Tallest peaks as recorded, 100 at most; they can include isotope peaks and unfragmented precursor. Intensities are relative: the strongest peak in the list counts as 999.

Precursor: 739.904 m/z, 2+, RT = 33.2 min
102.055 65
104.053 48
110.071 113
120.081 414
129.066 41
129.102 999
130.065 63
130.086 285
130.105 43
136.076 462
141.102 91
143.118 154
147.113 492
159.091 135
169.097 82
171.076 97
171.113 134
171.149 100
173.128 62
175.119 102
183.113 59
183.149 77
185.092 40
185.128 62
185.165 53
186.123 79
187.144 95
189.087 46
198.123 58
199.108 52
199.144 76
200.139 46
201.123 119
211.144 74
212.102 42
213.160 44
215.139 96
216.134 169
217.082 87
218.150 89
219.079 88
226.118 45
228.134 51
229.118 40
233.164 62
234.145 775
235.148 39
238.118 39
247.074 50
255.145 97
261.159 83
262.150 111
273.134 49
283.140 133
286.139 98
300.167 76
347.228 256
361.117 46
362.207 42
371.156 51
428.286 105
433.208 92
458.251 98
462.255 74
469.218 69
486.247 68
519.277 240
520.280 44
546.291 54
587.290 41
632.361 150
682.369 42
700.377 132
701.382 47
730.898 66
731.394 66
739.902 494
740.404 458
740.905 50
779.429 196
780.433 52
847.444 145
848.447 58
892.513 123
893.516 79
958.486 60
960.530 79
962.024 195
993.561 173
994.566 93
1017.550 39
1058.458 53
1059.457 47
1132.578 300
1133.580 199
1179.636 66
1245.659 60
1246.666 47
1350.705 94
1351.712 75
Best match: KLMDYLRPN[Deamidated]LSK (0.30); something unlisted (0.70)
Assignments: 104.05 [immonium M], 129.10 [y1-H2O], 130.09 [y1-NH3], 130.11 [y1-H2O M+1], 136.08 [immonium Y], 147.11 [y1], 216.13 [y2-H2O], 234.15 [y2], 235.15 [y2 M+1], 347.23 [y3], 462.26 [y4], 730.90 [prec-H2O++], 731.39 [prec-H2O++ M+1], 739.90 [prec++], 740.40 [prec++ M+1], 740.91 [prec++ M+2], 1017.55 [b8], 1132.58 [b9], 1133.58 [b9 M+1], 1245.66 [b10], 1246.67 [b10 M+1], 1350.71 [y11], 1351.71 [y11 M+1]

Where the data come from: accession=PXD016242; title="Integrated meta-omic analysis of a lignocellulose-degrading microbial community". The sample: organism: SEM1b microbial consortium (Ruminiclostridium thermocellum, Coprothermobacter proteolyticus, Methanothermobacter thermautotrophicus and others); material: cells from culture; medium: spruce cellulose medium; time: 13 h. Proteins were proteolysed with trypsin. Measured on Q Exactive (HCD).